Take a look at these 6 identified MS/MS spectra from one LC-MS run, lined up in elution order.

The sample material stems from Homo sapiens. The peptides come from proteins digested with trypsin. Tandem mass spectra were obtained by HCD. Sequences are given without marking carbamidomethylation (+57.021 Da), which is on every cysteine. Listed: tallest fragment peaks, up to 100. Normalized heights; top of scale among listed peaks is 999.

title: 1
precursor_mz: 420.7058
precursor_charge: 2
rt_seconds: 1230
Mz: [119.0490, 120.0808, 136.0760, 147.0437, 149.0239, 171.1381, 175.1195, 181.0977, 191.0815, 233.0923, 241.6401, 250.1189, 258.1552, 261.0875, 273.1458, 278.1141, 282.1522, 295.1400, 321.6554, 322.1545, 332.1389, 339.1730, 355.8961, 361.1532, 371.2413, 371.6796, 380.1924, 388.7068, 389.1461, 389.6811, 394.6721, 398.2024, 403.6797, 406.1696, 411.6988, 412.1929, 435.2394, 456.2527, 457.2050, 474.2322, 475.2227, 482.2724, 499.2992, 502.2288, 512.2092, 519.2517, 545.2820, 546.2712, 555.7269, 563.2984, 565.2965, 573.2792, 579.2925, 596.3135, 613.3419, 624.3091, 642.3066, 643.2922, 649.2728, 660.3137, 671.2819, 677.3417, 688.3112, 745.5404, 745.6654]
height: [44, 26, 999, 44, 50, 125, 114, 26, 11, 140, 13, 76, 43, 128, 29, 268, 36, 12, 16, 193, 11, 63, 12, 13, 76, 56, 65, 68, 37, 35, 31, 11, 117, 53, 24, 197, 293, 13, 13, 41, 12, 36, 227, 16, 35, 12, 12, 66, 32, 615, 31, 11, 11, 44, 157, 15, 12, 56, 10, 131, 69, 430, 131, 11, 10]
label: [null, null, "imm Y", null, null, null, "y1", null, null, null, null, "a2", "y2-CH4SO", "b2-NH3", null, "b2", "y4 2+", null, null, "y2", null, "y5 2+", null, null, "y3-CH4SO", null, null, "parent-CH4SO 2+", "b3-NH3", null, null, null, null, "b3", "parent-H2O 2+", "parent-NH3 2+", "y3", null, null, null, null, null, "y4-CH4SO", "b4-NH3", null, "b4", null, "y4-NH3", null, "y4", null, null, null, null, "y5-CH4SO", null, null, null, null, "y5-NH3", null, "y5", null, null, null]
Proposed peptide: YNQLM[+15.9949]R
Est. probability: 99%
Could also be: none in contention
Chemical formula: C35H57N11O11S
Calculated mass: 839.3960 Da
Mass error: +1.3 ppm
Neutral mass: 839.397 Da

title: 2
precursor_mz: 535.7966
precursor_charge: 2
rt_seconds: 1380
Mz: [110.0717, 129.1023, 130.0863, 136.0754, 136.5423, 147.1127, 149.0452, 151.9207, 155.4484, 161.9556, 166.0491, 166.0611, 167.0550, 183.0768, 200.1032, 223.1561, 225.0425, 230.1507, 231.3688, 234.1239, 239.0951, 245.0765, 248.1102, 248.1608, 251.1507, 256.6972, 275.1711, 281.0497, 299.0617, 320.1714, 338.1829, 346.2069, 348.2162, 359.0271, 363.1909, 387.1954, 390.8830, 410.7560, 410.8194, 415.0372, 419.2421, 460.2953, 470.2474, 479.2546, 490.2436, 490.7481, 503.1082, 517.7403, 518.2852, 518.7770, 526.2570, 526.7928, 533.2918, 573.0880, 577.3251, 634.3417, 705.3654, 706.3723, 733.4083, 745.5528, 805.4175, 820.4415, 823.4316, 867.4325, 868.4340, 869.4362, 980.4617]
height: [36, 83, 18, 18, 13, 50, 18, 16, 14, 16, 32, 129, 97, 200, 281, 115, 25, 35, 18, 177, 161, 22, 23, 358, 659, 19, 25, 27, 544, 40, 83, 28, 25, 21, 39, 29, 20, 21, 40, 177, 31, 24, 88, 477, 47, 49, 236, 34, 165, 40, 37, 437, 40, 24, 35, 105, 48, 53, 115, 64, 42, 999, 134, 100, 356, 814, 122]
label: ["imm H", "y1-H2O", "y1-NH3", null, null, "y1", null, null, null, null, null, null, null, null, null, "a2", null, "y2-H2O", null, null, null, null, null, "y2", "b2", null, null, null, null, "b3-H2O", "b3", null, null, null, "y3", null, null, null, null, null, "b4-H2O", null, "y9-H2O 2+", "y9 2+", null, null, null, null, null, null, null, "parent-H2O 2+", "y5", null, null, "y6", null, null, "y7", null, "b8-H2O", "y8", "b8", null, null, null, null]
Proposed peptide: LHSVTGIDTK
Est. probability: 99%
Could also be: none in contention
Chemical formula: C46H79N13O16
Calculated mass: 1069.5768 Da
Mass error: +1.7 ppm
Protein match: Bestrophin-1 (BEST1, O76090)
Taxon: Homo sapiens
Neutral mass: 1069.579 Da

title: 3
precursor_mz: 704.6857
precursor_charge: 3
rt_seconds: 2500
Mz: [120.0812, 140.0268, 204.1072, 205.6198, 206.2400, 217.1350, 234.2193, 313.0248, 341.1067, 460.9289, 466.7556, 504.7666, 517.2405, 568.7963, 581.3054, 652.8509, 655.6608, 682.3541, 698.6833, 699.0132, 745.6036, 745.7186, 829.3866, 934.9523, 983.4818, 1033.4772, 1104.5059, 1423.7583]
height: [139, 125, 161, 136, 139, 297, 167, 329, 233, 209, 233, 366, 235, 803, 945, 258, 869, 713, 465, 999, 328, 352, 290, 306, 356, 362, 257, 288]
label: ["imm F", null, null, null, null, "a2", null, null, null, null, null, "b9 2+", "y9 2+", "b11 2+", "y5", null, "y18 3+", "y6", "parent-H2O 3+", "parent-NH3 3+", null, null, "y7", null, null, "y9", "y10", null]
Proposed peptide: FPSAQHLVQAGFM[+15.9949]TPAEHK
Est. probability: 90%
Could also be: none in contention
Chemical formula: C95H142N26O27S
Calculated mass: 2111.0258 Da
Mass error: +4.5 ppm
Protein match: Bestrophin-1 (BEST1, O76090)
Taxon: Homo sapiens
Neutral mass: 2111.035 Da

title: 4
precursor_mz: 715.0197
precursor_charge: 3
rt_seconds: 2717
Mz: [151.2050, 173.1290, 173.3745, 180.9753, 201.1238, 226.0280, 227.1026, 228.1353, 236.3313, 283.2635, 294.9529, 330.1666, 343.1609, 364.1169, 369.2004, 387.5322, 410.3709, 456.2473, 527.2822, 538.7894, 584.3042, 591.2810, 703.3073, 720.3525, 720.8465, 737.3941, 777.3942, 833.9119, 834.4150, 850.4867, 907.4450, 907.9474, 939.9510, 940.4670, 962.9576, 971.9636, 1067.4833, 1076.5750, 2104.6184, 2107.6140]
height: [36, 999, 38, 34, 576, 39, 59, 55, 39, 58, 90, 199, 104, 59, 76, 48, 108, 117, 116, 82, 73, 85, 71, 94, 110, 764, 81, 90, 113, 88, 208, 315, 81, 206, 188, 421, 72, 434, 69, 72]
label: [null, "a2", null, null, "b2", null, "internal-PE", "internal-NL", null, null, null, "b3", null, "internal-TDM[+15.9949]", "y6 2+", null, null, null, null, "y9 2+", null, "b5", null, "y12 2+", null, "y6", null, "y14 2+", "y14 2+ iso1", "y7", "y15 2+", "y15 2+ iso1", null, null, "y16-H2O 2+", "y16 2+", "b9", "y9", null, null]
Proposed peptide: TVEFNLTDM[+15.9949]PEIPENHLK
Est. probability: 90%
Could also be: none in contention
Chemical formula: C94H147N23O32S
Calculated mass: 2142.0303 Da
Mass error: +3.2 ppm
Protein match: Bestrophin-1 (BEST1, O76090)
Taxon: Homo sapiens
Neutral mass: 2142.037 Da

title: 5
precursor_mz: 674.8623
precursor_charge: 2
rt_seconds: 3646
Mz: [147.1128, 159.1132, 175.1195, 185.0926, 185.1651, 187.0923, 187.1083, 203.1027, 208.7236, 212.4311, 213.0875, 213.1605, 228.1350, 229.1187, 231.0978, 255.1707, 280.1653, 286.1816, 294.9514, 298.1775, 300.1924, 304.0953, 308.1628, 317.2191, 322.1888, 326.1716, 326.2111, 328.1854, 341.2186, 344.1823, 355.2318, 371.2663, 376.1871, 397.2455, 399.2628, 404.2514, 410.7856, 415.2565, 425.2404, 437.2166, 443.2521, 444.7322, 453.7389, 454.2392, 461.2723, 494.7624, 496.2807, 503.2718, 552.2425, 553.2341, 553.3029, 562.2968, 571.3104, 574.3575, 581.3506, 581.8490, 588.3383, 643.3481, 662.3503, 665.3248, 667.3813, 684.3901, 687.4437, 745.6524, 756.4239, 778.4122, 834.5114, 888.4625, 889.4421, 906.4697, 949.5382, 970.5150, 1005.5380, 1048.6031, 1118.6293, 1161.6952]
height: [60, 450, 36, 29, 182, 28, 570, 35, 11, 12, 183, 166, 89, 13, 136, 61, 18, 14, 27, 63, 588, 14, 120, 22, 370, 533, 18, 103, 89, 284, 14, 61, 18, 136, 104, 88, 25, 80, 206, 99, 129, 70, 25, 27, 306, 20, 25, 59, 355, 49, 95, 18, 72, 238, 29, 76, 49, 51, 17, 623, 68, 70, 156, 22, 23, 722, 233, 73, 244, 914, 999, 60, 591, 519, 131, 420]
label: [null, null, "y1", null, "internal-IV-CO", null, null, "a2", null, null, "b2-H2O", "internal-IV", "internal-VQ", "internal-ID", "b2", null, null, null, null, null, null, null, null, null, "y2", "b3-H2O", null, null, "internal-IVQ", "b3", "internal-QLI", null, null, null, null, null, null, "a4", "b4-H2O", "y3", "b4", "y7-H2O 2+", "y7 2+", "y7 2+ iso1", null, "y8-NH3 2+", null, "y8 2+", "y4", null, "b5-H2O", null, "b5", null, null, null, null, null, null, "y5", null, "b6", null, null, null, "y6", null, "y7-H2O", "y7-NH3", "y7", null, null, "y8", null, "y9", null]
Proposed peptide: ETIVQLIDDFR
Est. probability: 99%
Could also be: none in contention
Chemical formula: C60H97N15O20
Calculated mass: 1347.7034 Da
Mass error: +4.9 ppm
Protein match: SRSF protein kinase 3 (SRPK3, Q9UPE1)
Taxon: Homo sapiens
Neutral mass: 1347.710 Da

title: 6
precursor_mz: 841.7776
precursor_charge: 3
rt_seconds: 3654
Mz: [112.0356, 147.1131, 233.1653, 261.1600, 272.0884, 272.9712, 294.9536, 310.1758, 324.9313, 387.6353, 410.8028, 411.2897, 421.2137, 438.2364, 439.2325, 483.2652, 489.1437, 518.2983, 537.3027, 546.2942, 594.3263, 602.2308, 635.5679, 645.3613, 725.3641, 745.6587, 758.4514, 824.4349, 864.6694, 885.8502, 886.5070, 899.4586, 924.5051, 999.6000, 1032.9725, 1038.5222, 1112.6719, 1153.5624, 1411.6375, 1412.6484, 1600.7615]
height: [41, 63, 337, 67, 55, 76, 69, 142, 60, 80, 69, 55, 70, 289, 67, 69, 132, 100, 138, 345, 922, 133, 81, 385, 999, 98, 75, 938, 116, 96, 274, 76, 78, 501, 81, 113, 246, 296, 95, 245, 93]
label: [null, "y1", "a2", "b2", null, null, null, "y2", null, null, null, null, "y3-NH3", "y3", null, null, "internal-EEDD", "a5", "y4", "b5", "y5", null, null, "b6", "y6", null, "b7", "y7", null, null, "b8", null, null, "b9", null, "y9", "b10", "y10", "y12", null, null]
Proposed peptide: FIEGVVLQLLEEDDVVMGVQYK
Est. probability: 99%
Could also be: none in contention
Chemical formula: C115H183N25O36S
Calculated mass: 2522.2978 Da
Mass error: +5.2 ppm
Protein match: Squalene monooxygenase (SQLE, Q14534)
Taxon: Homo sapiens
Neutral mass: 2522.311 Da